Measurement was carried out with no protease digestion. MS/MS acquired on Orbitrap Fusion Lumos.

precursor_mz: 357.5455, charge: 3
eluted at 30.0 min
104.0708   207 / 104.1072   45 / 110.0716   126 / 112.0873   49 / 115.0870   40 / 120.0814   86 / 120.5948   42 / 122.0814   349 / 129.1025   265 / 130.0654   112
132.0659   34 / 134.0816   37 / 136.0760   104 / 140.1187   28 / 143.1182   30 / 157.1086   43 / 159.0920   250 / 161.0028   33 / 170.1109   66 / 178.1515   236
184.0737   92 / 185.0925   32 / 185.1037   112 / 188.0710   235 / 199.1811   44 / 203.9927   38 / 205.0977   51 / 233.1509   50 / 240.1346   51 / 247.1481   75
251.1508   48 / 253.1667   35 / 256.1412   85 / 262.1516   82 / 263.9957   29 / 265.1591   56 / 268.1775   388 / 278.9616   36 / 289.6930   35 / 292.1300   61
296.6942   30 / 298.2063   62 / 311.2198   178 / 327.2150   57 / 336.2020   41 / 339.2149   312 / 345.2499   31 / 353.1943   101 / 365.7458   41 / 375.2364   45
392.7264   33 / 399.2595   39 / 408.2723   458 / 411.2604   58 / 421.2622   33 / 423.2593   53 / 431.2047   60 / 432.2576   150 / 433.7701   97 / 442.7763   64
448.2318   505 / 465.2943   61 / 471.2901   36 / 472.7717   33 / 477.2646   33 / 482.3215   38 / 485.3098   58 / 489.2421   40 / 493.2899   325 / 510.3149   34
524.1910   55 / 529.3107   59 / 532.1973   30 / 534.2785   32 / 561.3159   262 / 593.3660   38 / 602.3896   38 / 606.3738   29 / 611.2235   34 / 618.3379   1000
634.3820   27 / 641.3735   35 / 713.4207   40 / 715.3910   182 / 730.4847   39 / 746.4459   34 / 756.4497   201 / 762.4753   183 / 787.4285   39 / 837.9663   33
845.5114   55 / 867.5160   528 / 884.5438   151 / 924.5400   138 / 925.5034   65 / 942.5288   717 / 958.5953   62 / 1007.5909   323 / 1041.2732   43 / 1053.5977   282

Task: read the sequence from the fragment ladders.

The precursor has m/z 357.5455 and charge 3+, which gives a neutral mass of 1069.615 Da.

y ions: C-terminus first, starting mass water plus a proton (19.018):
y1 205.0977: +186.0799 = W
y2 292.1300: +87.0323 = S
y3 448.2318: +156.1018 = R
y4 561.3159: +113.0841 = L/I
y5 618.3379: +57.0220 = G
y6 715.3910: +97.0531 = P
y8 942.5288: +227.1378 = perhaps A + R, or L/I + N, or Q + V (order unknown)
Whole peptide (MH+) minus the last y ion: 128.09 = K

These singly charged ions give only part of the sequence: K{227.1378}PGLRSW. I and L are not distinguished.

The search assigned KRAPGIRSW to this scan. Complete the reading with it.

227.1378: RA, 227.138 by calculation
The whole peptide comes to 1069.614 Da, against 1069.615 measured.

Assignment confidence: high
Interpreted peaks:
205.10,y1
292.13,y2
448.23,y3
561.32,y4
618.34,y5
715.39,y6
942.53,y8
510.31,b5
433.77,b8^2
431.20,y3-NH3
925.50,y8-NH3
268.18,b2-NH3
339.21,b3-NH3
170.11,b3-NH3^2
493.29,b5-NH3
247.15,b5-NH3^2
606.37,b6-NH3
762.48,b7-NH3
482.32,a5
327.22,GIR internal
112.09,imm R-NH3
159.09,imm W